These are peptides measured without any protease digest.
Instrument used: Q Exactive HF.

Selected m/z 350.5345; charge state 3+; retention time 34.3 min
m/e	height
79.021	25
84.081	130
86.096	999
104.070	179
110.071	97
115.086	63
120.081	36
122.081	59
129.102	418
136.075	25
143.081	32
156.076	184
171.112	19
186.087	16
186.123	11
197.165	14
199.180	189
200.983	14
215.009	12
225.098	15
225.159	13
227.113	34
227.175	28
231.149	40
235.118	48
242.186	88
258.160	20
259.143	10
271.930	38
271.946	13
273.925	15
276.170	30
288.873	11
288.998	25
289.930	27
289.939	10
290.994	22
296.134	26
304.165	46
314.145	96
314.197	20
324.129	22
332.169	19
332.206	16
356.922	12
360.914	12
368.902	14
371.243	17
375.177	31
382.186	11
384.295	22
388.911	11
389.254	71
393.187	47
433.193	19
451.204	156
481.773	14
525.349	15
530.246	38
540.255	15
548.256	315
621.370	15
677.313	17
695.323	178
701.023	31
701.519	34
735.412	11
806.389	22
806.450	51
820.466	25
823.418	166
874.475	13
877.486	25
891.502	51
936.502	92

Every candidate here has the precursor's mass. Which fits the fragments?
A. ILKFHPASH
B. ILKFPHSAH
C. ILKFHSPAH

Option B.

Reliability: 99%
Explained peaks:
imm K-NH3	84.08
imm L/I	86.10
imm H	110.07
imm F	120.08
y1	156.08
a2	199.18
internal HS	225.10
y2	227.11
b2	227.18
internal PH	235.12
internal LK	242.19
internal KF	276.17
y3-H2O	296.13
y3	314.15
internal FPH	382.19
internal LKF	389.25
internal PHSA	393.19
y4-H2O	433.19
y4	451.20
y5-H2O	530.25
y5	548.26
y6-H2O	677.31
y6	695.32
y7-NH3	806.39
b7-NH3	806.45
y7	823.42
b8-NH3	877.49
y8	936.50